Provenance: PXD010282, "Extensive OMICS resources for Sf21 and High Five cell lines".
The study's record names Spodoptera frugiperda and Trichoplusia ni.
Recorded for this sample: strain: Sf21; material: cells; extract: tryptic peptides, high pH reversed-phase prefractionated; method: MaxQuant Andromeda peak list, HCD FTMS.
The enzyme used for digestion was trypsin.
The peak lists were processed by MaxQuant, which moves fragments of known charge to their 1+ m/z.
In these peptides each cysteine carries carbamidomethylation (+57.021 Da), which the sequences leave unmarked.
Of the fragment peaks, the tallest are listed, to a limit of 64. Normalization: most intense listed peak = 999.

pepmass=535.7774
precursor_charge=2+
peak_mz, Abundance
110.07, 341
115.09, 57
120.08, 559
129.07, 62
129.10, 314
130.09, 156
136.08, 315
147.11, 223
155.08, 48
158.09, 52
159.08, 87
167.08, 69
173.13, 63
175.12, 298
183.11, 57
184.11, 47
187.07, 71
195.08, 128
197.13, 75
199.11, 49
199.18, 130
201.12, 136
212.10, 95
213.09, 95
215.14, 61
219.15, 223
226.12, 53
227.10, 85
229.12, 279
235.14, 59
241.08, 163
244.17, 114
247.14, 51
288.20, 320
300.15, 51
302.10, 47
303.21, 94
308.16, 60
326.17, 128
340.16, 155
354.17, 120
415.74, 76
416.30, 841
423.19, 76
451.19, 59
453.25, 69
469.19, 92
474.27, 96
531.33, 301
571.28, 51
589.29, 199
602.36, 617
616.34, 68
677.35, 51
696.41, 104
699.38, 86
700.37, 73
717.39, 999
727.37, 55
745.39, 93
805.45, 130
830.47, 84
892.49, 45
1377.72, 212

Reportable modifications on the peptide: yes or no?
Yes, specifically cyclisation to pyroglutamate on the N-terminus.

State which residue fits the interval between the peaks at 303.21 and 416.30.
The residue matching the gap of 113.09 is leucine or isoleucine (L/I), residue mass 113.08.

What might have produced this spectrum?
[-17.0265]-QEIDADLRK
Posterior probability: 99%

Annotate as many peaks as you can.
129.10	y1-H2O
130.09	y1-NH3
147.11	y1
159.08	internal DA-CO
187.07	internal DA
201.12	internal ID-CO
213.09	a2
229.12	internal ID
241.08	b2
300.15	internal IDA
302.10	internal DAD
303.21	y2
326.17	a3
354.17	b3
415.74	y7^2
416.30	y3
469.19	b4
531.33	y4
602.36	y5
699.38	y6-H2O
717.39	y6
830.47	y7

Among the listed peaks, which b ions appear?
b2, b3 and b4.